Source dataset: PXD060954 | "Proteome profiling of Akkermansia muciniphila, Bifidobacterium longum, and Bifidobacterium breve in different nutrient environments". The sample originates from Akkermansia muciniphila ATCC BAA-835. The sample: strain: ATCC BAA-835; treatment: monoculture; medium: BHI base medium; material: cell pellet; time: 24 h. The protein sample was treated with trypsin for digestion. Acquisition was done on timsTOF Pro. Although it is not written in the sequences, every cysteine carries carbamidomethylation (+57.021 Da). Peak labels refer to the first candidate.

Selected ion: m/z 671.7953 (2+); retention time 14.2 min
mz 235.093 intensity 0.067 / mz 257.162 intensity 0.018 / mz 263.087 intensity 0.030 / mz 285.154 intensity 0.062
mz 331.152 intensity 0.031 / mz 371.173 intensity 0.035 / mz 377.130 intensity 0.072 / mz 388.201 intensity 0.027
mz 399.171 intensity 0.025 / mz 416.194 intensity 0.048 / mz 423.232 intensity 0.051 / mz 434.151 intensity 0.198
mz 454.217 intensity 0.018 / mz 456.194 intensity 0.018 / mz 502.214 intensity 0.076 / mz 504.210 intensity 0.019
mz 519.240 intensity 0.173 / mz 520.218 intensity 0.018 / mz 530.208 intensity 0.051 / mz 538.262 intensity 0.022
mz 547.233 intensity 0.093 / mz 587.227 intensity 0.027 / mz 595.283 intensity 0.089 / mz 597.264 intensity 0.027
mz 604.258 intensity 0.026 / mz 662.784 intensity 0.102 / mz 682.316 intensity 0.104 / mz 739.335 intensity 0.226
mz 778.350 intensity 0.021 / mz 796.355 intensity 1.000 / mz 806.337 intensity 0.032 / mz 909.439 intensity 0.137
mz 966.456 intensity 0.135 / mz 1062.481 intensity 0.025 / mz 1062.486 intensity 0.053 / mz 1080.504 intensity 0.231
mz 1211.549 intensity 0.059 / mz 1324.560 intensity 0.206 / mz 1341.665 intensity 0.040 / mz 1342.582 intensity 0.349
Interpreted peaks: 423.232 (y3+ +FTR), 538.262 (y4+ +D), 595.283 (y5+ +G), 682.316 (y6+ +S), 739.335 (y7+ +G), 796.355 (y8+ +G), 909.439 (y9+ +I), 966.456 (y10+ +G), 1080.504 (y11+ +N), 1211.549 (y12+ +M), 263.087 (b2+ +MM), 377.130 (b3+ +N), 434.151 (b4+ +G), 547.233 (b5+ +I), 604.258 (b6+ +G), 778.350 (y8-H2O+), 1062.486 (y11-H2O+), 597.264 (y12-H2O++), 530.208 (b5-NH3+), 587.227 (b6-NH3+), 235.093 (a2+), 519.240 (a5+), 662.784 (precursor-H2O++), 1342.582 (precursor+), 285.154 (internal-NGI), 416.194 (internal-MNGI)
Proposed sequence: MMNGIGGSGDFTR
Match probability: 99%
Other candidates: none
Mods: none
Error: -3.4 ppm
Intensity explained: 85%
Backbone bonds with an ion: 10 of 12
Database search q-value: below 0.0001
Protein's organism: Akkermansia muciniphila